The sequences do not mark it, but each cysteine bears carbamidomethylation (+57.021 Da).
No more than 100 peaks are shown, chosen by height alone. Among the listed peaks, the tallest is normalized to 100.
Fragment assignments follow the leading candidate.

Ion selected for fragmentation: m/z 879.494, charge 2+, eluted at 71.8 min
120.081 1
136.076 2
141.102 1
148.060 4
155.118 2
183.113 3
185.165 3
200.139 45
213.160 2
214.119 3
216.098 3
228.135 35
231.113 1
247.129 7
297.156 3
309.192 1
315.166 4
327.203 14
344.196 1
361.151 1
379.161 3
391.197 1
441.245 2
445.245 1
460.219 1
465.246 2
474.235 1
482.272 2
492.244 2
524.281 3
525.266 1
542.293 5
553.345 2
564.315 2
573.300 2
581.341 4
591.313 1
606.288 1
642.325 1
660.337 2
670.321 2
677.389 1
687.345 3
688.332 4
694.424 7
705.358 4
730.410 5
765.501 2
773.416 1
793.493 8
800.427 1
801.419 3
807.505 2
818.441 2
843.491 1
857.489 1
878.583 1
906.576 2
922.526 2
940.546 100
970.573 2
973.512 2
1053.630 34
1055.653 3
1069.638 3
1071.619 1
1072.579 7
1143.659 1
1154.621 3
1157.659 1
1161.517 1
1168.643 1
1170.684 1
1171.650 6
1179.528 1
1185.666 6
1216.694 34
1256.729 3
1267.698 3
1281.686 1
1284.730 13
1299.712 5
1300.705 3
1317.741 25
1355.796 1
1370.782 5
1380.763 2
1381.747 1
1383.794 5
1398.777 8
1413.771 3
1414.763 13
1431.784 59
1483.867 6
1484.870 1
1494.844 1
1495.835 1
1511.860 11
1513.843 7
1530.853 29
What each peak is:
940.55,y(8)
1431.78,y(12)
200.14,a(2)
228.14,b(2)
1216.69,y(10)
1053.63,y(9)
1530.85,y(13)
1317.74,y(11)
327.20,b(3)
1414.76,y(12)-NH3
1511.86,b(13)
1398.78,b(12)
247.13,y(2)
694.42,internal PIRDVL
1483.87,a(13)
542.29,b(5)
1299.71,b(11)
1370.78,a(12)
730.41,y(6)
315.17,internal VNT
688.33,b(6)-NH3
148.06,y(1)
581.34,internal PIRDV
705.36,b(6)
687.35,b(6)-H2O
1300.71,b(11) isotope
216.10,internal NT
1413.77,y(12)-H2O
185.17,internal IV-CO
297.16,internal VNT-H2O
801.42,b(7)-NH3
214.12,internal VN
524.28,b(5)-H2O
379.16,internal NTY
213.16,internal IV
818.44,b(7)
136.08,imm(Y)
1380.76,b(12)-H2O
492.24,internal NTYI
482.27,internal PIRD
441.25,b(4)
1484.87,a(13) isotope
361.15,internal NTY-H2O
525.27,b(5)-NH3
843.49,y(7)
1281.69,b(11)-H2O
309.19,b(3)-H2O
1381.75,b(12)-NH3
1494.84,b(13)-NH3
800.43,b(7)-H2O
1495.84,b(13)-NH3 isotope
Best hit: NIVNTYIPIRDVLVE
Est. probability: 99%
Formula: C80H132N20O24 | Neutral mass: 1756.973 Da

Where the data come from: The proteins had been digested by trypsin. Data were collected on Orbitrap Exploris 480.